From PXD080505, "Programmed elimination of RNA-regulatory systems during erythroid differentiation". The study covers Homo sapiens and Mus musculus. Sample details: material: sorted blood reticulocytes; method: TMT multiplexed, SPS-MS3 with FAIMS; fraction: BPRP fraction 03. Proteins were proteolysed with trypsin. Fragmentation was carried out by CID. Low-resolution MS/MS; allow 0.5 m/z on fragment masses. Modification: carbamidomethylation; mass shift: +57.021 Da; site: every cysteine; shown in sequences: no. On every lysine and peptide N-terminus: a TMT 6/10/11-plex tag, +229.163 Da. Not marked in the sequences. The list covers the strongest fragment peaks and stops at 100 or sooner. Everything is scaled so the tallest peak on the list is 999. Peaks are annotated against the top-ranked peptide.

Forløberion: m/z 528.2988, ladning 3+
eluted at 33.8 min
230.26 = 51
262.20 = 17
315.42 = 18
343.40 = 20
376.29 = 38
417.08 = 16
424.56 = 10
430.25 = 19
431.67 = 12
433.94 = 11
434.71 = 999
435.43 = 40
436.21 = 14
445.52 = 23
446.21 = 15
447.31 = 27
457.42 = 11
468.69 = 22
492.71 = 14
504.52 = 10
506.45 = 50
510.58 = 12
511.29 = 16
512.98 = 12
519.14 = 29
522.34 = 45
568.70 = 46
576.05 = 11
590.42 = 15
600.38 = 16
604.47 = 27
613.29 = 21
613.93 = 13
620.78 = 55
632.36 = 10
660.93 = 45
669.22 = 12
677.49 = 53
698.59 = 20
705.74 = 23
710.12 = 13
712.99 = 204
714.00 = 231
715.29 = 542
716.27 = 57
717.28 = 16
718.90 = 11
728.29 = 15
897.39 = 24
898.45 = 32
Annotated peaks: 434.71 (y6^2), 715.29 (b5), 716.27 (b5 iso1), 620.78 (y10^2), 376.29 (y1), 447.31 (y2), 604.47 (b10^2), 343.40 (b1)
Likeliest peptide: LSVADAQAEAK + a sodium ion in place of a proton (+21.982 Da) (site open)
Probability: 0.90
Protein: Stalled ribosome sensor GCN1 (Gcn1, E9PVA8)
Protein positions: 499-509
Measured neutral mass: 1581.875 Da